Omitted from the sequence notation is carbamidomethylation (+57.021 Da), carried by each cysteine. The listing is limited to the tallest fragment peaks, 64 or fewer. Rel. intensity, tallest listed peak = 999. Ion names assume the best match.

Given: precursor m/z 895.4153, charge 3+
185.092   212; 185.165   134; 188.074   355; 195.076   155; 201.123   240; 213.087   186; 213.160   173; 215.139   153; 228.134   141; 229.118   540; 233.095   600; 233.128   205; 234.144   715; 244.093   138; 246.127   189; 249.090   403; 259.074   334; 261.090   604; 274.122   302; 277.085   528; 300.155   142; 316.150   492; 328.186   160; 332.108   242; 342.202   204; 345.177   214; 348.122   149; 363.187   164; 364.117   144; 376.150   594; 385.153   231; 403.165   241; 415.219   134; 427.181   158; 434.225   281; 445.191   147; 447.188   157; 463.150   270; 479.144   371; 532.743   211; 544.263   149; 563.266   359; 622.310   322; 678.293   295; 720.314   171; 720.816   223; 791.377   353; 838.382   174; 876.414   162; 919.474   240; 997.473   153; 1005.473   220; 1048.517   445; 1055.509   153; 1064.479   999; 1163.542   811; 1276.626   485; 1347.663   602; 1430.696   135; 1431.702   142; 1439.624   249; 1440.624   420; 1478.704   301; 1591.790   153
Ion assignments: internal LV-CO = 185.165; internal DL-CO = 201.123; b2-CH4SO = 213.087; internal LV = 213.160; internal DL = 229.118; y2 = 234.144; internal LC-CO = 246.127; a2 = 249.090; b2-H2O = 259.074; internal LC = 274.122; b2 = 277.085; internal AID = 300.155; internal SDL = 316.150; internal DLV = 328.186; internal ESD = 332.108; internal LVE = 342.202; y3-H2O = 345.177; y3 = 363.187; b3 = 364.117; internal ELC-H2O = 385.153; internal ELC = 403.165; internal SDLV = 415.219; y4 = 434.225; internal ESDL = 445.191; b4 = 479.144; y5 = 563.266; y6 = 678.293; y7 = 791.377; y15++ = 876.414; y8 = 919.474; y17++ = 997.473; y9 = 1048.517; y10 = 1163.542; y11 = 1276.626; y12 = 1347.663; y13 = 1478.704; y14 = 1591.790
Proposed sequence: M(+15.99)ESDLVELCLMAIDEKLDEAESK
ID confidence: 0.99
Formula: C111H186N26O44S3; Intensity explained: 60%; Bond coverage: 18 of 22; Protein: Phosphoribosylamine--glycine ligase (purD, B6ENA9); Residues: 303-325; Measured neutral mass: 2683.224 Da

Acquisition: The sample comes from Aliivibrio salmonicida LFI1238. Sample conditions: strain: LFI1238; medium: minimal medium with 1% beta-chitin as sole carbon source; time: mid-exponential phase. The digesting enzyme was trypsin. Spectra were acquired by HCD fragmentation; the instrument was Q Exactive.